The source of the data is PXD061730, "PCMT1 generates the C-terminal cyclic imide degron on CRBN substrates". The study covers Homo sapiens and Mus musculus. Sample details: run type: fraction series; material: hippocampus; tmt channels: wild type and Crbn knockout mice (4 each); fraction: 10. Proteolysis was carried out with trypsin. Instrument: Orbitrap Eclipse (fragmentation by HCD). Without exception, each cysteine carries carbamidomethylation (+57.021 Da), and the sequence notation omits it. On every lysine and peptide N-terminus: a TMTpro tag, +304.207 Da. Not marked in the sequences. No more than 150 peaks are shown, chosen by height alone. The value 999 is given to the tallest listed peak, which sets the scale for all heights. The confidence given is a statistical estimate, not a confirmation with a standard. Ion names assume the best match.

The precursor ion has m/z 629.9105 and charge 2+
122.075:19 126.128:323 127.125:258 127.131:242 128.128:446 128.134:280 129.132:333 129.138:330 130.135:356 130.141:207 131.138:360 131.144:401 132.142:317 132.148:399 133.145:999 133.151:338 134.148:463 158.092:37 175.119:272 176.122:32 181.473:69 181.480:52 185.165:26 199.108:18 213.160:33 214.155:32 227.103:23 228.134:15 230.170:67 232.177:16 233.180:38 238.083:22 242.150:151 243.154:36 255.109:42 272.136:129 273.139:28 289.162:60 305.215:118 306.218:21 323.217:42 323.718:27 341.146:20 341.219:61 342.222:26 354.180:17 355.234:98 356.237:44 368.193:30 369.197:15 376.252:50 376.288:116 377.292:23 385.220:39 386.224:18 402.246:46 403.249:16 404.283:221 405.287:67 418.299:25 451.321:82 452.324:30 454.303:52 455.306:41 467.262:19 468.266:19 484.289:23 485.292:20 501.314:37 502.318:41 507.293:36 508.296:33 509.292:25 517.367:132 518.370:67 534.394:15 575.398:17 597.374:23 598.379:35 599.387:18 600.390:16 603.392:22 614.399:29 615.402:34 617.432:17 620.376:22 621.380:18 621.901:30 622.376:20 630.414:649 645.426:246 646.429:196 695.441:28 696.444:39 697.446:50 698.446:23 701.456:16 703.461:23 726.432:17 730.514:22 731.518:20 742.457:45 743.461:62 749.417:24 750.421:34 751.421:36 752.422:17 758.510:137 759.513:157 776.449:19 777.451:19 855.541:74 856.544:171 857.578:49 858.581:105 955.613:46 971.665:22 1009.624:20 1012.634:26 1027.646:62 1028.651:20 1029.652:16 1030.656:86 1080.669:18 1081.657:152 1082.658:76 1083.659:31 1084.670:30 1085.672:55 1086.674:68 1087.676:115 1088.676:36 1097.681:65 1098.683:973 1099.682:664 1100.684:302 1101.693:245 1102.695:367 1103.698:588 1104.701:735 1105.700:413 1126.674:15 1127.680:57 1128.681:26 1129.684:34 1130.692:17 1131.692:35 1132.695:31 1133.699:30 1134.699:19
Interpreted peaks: 126.13 reporter, 127.13 reporter, 127.13 reporter, 128.13 reporter, 128.13 reporter, 129.13 reporter, 129.14 reporter, 130.14 reporter, 130.14 reporter, 131.14 reporter, 131.14 reporter, 132.14 reporter, 132.15 reporter, 133.15 reporter, 133.15 reporter, 134.15 reporter, 158.09 y1-NH3, 175.12 y1, 176.12 y1 iso1, 272.14 y2-NH3, 273.14 y2-NH3 iso1, 289.16 y2, 305.22 tag ion, 306.22 tag ion iso1, 341.22 int. QIV, 342.22 int. QIV iso1, 355.23 int. IQI, 356.24 int. IQI iso1, 376.29 a1, 377.29 a1 iso1, 385.22 y3-NH3, 386.22 y3-NH3 iso1, 402.25 y3, 403.25 y3 iso1, 404.28 b1, 405.29 b1 iso1, 454.30 int. IQIV, 484.29 y4-NH3, 501.31 y4, 517.37 b2, 518.37 b2 iso1, 597.37 y5-NH3, 614.40 y5, 617.43 a3, 645.43 b3, 646.43 b3 iso1, 730.51 a4, 731.52 a4 iso1, 742.46 y6, 758.51 b4, 855.54 y7, 857.58 b5
Suggested sequence: VIQIVINR [0.99]
Modified residues: only the fixed ones
Chemical formula: C51[13C]7H104N14[15N]2O14
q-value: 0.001